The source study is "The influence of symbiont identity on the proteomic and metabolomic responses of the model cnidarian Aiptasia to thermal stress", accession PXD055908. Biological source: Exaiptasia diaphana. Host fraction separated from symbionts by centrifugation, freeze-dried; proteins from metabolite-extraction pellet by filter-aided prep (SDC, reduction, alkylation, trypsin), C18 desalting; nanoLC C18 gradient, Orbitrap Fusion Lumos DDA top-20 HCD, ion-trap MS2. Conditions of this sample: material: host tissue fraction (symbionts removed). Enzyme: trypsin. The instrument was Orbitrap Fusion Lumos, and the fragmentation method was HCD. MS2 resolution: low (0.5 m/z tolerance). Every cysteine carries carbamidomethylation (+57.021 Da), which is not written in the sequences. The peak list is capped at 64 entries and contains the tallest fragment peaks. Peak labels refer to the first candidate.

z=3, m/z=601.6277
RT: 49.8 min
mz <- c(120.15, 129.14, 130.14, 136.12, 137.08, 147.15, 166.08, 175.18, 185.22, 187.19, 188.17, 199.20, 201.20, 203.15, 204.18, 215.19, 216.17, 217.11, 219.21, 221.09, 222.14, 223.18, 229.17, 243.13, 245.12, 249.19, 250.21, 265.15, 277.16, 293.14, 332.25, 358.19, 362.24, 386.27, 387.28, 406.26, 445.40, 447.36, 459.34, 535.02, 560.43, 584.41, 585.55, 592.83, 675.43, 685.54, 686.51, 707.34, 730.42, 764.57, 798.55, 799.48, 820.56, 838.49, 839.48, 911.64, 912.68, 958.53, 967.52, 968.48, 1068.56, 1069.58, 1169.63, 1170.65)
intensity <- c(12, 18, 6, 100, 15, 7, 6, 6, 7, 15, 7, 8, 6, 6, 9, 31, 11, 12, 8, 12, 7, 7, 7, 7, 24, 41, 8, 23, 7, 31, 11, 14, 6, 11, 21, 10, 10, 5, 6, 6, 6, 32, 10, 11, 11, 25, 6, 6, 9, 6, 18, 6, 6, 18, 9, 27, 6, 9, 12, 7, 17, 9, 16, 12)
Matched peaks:
147.15 → y1
204.18 → y2
332.25 → y3
445.40 → y4
560.43 → y5
675.43 → y6
838.49 → y7
967.52 → y8
1068.56 → y9
535.02 → y9^2
1169.63 → y10
277.16 → b2
129.14 → y1-H2O
187.19 → y2-NH3
249.19 → a2
136.12 → Y immonium
839.48 → y7 iso1
968.48 → y8 iso1
1069.58 → y9 iso1
1170.65 → y10 iso1
Candidate: YLDELTTEYDDIKGK, almost certain
Calculated mass: 1801.8622 Da; Error: -0.5 ppm; Intensity explained: 40%; Bonds covered: 11 of 14; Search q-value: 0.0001; Protein match: Tropomyosin (A0A913XTS2); Residues: 210-224